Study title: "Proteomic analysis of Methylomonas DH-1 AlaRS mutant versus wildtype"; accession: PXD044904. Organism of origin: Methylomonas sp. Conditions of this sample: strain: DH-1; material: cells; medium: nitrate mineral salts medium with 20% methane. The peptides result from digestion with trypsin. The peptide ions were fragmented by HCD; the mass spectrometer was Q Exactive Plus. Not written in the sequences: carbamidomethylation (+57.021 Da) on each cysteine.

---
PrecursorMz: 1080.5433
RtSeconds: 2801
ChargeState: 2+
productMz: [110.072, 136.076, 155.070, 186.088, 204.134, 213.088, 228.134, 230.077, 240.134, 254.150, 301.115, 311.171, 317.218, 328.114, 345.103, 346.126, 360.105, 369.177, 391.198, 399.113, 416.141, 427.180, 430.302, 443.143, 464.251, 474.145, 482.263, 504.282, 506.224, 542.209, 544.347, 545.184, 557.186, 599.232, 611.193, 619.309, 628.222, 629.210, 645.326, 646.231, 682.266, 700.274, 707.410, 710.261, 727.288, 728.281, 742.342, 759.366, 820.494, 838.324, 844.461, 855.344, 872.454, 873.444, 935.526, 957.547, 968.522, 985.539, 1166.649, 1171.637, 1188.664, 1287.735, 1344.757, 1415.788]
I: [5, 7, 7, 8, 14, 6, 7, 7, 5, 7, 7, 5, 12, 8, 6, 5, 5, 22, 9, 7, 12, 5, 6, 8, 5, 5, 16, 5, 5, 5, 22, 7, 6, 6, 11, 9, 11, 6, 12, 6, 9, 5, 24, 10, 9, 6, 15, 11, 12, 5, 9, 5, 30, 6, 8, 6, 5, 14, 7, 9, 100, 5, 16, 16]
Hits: no confident match
Neutral mass: 2159.072 Da